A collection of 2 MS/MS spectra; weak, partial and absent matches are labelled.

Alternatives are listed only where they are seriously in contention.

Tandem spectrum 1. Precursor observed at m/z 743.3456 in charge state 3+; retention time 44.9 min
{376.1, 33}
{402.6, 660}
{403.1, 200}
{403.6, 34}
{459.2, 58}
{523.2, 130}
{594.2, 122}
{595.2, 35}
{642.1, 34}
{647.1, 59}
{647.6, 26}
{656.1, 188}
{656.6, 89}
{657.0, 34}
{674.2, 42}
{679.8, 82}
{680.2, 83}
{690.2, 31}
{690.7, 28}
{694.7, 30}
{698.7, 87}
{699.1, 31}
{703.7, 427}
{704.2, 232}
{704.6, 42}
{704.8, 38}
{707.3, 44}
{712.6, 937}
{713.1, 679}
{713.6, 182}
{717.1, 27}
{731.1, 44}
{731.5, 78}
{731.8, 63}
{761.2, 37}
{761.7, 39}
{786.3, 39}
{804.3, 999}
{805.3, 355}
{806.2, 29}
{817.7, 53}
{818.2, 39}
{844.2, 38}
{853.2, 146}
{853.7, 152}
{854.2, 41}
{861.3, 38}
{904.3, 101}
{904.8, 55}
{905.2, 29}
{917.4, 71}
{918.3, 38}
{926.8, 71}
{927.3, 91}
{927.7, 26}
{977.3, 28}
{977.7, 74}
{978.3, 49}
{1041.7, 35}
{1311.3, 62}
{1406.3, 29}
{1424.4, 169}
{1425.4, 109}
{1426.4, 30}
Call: GETFSC[+45.9877]M[+15.9949]VGHEALPLAFTQK
How sure: 80%
Other candidates: GETFSC[+45.9877]MVGH[+15.9949]EALPLAFTQK - 5%
The doubt is over which residue is modified.
Neutral mass: 2227.015 Da
Annotated peaks, assuming the first: 804.3 [y7]; 712.6 [b13++]; 402.6 [y7++]; 703.7 [b13-H2O++]; 805.3 [y7 isotope]; 656.1 [b12++ or y12++]; 1424.4 [b13]; 853.2 [b16++]; 523.2 [y4]; 594.2 [y5]; 1425.4 [b13 isotope]; 927.3 [b17++]; 1311.3 [b12]; 817.7 [b15++]; 707.3 [y6]; 818.2 [b7]; 786.3 [y7-H2O]; 761.2 [b14++]; 595.2 [y5 isotope]; 376.1 [y3]; 977.3 [b18++]

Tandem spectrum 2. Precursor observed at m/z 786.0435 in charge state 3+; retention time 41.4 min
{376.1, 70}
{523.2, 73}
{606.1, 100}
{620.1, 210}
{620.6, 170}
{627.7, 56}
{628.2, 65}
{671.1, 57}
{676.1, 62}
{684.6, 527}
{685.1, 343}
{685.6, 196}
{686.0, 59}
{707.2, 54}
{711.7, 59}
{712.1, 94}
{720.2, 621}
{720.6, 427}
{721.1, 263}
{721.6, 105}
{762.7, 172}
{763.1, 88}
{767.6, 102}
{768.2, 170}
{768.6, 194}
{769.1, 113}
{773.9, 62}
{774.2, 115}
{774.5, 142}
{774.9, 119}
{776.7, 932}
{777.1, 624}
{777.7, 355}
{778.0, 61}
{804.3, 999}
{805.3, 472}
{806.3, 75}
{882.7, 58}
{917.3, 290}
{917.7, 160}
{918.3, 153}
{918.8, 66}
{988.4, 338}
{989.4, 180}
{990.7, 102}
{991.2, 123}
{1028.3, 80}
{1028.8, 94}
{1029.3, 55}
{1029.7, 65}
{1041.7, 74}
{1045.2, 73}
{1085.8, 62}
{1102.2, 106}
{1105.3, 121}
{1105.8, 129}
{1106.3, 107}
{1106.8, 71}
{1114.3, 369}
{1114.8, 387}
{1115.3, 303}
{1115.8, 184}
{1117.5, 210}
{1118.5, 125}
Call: KGETFSC[+45.9877]M[+15.9949]VGHEALPLAFTQK
How sure: 90%
Other candidates: none in contention
Neutral mass: 2355.109 Da
Annotated peaks: 804.3 [y7]; 776.7 [b14++]; 720.2 [b13++]; 684.6 [b12++]; 805.3 [y7 isotope]; 1114.8 [y20++]; 988.4 [y9]; 917.3 [y8 or b17++]; 1117.5 [y10]; 620.1 [b11++]; 989.4 [y9 isotope]; 1118.5 [y10 isotope]; 991.2 [b18++]; 1105.3 [b20++ or y20-H2O++]; 1102.2 [b10]; 1028.3 [b9-NH3]; 1045.2 [b9]; 376.1 [y3]; 1085.8 [y19++]; 627.7 [y11++]; 707.2 [y6]

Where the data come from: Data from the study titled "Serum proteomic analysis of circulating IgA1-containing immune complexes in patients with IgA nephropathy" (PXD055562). The sample was taken from Homo sapiens. Protein digestion was performed with trypsin. Recorded with CID fragmentation (instrument: LTQ Orbitrap Velos). MS2 resolution: low (0.5 m/z tolerance).